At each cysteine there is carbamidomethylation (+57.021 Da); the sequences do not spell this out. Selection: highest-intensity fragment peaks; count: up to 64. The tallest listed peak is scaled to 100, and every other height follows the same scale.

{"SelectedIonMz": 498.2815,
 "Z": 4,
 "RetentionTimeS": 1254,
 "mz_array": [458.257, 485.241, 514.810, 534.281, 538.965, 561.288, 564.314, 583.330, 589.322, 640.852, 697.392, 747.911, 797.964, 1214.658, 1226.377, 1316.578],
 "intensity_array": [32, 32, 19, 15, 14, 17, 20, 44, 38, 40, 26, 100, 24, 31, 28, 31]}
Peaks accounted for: 747.91 = y13++; 583.33 = y10++; 640.85 = y11++; 458.26 = y8++; 697.39 = y12++; 564.31 = y15+++; 514.81 = y9++
Top candidate: GKNPVTLDHLSVRGNNIR
Reliability: highly likely, 90%
Mods: none | Theoretical neutral mass: 1989.0868 Da | Error: +5.1 ppm | Backbone bonds with an ion: 7 of 17 | Protein match: Small nuclear ribonucleoprotein SmD1b (SMD1B, Q9SY09) | Measured neutral mass: 1989.097 Da | Residues whose order the peaks leave open: G1-N3, P4-V5, S11-R18

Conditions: The sample is from Arabidopsis thaliana. Experimental condition: material: rosette leaf, StrepTactin affinity eluate. Proteolytic enzyme: trypsin. Data acquired on Q Exactive.